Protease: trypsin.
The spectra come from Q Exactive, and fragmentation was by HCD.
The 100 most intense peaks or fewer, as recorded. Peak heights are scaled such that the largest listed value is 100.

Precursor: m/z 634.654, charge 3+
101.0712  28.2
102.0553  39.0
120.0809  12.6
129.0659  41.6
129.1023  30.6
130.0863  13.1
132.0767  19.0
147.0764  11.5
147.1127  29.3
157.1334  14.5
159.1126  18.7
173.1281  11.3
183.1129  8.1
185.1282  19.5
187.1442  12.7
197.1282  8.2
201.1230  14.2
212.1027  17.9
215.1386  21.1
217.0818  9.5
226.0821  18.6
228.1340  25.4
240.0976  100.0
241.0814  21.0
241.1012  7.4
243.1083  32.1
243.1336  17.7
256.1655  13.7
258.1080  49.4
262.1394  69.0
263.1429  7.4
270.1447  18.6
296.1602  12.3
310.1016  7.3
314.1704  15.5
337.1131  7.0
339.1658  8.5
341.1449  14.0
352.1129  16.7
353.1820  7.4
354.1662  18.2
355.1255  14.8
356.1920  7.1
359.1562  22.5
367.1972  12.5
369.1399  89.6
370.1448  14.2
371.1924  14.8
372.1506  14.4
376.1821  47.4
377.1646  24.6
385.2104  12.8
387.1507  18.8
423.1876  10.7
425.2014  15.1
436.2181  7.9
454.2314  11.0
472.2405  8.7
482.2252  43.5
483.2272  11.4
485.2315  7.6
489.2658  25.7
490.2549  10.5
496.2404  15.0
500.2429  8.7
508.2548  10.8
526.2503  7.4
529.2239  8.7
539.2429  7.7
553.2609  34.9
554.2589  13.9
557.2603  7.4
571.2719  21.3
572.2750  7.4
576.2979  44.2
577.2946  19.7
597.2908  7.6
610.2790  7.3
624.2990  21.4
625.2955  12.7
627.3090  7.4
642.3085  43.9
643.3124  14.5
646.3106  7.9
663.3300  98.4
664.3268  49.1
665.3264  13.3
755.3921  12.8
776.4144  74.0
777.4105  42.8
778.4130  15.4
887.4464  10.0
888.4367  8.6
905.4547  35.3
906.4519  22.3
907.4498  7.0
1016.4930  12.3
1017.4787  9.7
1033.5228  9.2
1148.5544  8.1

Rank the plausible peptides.
EQELAALNQELSSLNDK - 0.99

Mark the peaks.
imm. Q: 101.07
a1+: 102.06
y1-H2O+: 129.10
y1-NH3+: 130.09
y1+: 147.11
internal-LA-CO: 157.13
internal-LS-CO: 173.13
internal-LS-H2O: 183.11
internal-LA: 185.13
internal-LS: 201.12
internal-EL-CO: 215.14
internal-LN: 228.13
b2-H2O+: 240.10
b2-NH3+: 241.08
b2-H2O+ isotope: 241.10
internal-NQ: 243.11
internal-EL: 243.13
internal-LAA: 256.17
b2+: 258.11
y2+: 262.14
y2+ isotope: 263.14
internal-ELA-H2O: 296.16
internal-ELA: 314.17
internal-QEL-H2O: 353.18
internal-LNQ: 356.19
a3+: 359.16
b3-H2O+: 369.14
b3-H2O+ isotope: 370.14
internal-QEL: 371.19
internal-NQE: 372.15
y3+: 376.18
internal-ELAA: 385.21
b3+: 387.15
y4-NH3+: 472.24
b4-H2O+: 482.23
b4-H2O+ isotope: 483.23
internal-LNQE: 485.23
y4+: 489.27
y9-H2O++: 508.25
b5-H2O+: 553.26
b5-H2O+ isotope: 554.26
b5+: 571.27
b5+ isotope: 572.28
y5+: 576.30
b6-H2O+: 624.30
b6+: 642.31
b6+ isotope: 643.31
y6+: 663.33
b7+: 755.39
y7+: 776.41
y8-H2O+: 887.45
y8-NH3+: 888.44
y8+: 905.45
y8+ isotope: 906.45
y8+ 2nd isotope: 907.45
y9-NH3+: 1016.49
y9+: 1033.52

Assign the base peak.
m/z 240.0976 is assigned as b2-H2O+, that is, the first 2 residues (EQ), charge 1+ after loss of water.

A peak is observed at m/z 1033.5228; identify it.
m/z 1033.5228: y9+, the last 9 residues (QELSSLNDK), charge 1+.